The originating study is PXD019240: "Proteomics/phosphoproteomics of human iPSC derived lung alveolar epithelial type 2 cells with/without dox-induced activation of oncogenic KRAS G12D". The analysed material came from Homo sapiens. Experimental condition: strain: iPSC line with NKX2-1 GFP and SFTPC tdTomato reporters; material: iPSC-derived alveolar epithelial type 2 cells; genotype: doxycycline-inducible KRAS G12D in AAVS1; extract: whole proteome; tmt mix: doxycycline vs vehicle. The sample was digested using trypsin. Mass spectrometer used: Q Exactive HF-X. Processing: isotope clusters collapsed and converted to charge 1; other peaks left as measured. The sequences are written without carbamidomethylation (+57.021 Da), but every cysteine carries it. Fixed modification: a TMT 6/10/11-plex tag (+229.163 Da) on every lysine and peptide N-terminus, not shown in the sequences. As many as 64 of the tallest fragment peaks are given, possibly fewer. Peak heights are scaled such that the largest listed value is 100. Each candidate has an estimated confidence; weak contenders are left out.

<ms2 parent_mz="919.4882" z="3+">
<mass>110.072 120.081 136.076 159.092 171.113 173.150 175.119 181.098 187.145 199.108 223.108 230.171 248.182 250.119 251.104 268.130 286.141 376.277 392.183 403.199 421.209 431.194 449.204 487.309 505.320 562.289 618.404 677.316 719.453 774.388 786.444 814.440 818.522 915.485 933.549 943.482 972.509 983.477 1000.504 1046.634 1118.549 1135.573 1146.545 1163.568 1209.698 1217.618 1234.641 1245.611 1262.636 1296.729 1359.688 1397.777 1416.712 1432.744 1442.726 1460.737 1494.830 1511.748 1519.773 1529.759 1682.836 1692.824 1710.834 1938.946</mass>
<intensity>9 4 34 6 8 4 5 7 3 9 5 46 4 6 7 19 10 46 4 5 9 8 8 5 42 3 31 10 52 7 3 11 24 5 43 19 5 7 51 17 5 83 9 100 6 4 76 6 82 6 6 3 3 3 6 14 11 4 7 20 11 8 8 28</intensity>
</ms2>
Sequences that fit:
  RQNGEEGYVPTSYIDVTLEK (confidence 99%)
PTMs: only the fixed ones; Precursor error: -0.2 ppm; Explained intensity: 92%; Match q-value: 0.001; Protein match: Formin-binding protein 1-like (FNBP1L, Q5T0N5)
Identified fragments:
mz,ion
136.076,imm Y
171.113,internal PT-CO
181.098,internal PT-H2O
199.108,internal PT
223.108,internal SY-CO
230.171,cleaved tag
251.104,internal SY
268.130,internal PTS-H2O
286.141,internal PTS
376.277,y1
392.183,internal YID
449.204,internal EGYV
487.309,y2-H2O
505.320,y2
562.289,internal PTSYI
618.404,y3
677.316,internal PTSYID
719.453,y4
774.388,b12^2+
786.444,a5
814.440,b5
818.522,y5
915.485,a6
933.549,y6
943.482,b6
972.509,a7
983.477,b7-NH3
1000.504,b7
1046.634,y7
1135.573,a8
1146.545,b8-NH3
1163.568,b8
1209.698,y8
1234.641,a9
1245.611,b9-NH3
1262.636,b9
1296.729,y9
1359.688,b10
1397.777,y10
1432.744,a11
1442.726,b11-H2O
1460.737,b11
1494.830,y11
1529.759,b12-H2O
1682.836,a13
1692.824,b13-H2O
1710.834,b13
1938.946,b15